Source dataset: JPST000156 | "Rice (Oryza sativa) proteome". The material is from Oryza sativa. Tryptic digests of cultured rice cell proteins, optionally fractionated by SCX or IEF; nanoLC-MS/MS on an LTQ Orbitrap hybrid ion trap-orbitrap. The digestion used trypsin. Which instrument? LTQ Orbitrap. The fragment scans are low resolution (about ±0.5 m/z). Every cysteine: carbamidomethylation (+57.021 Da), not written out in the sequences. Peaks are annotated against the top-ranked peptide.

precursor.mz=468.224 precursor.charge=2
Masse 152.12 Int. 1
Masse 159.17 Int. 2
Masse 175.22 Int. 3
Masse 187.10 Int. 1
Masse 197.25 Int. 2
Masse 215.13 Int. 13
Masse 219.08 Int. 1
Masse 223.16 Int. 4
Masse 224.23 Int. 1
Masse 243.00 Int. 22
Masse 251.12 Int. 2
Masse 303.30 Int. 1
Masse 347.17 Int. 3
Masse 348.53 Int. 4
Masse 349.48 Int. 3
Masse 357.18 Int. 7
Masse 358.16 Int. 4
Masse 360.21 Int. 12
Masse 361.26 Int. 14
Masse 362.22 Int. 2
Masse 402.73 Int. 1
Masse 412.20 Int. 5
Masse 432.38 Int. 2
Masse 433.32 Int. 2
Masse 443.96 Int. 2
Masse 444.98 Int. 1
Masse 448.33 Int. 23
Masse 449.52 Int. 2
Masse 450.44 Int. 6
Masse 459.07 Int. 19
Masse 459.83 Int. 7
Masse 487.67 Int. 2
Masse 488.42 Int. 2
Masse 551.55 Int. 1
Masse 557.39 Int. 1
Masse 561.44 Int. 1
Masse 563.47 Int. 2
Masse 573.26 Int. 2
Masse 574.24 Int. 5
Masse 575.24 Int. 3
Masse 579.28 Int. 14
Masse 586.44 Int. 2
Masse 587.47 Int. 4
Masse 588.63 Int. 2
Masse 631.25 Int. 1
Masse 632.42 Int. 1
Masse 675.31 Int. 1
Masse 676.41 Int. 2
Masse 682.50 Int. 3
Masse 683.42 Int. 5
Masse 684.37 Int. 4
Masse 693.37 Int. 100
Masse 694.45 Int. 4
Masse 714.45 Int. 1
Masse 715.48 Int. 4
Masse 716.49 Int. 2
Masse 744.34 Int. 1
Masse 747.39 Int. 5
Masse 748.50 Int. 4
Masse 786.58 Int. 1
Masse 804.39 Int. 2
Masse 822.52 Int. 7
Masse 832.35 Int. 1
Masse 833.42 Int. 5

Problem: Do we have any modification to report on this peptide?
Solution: No modifications to list.

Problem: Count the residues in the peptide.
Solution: Residues: 7.

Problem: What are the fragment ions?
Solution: 159.17 immonium W, 175.22 y(1), 215.13 a(2), 243.00 b(2), 347.17 y(5)++, 357.18 b(3), 361.26 y(2), 362.22 y(2) isotope, 448.33 y(3), 449.52 y(3) isotope, 459.07 precursor-H2O++, 579.28 y(4), 693.37 y(5), 694.45 y(5) isotope, 822.52 y(6)

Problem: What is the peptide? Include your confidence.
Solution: LENMSWR (confidence 0.99)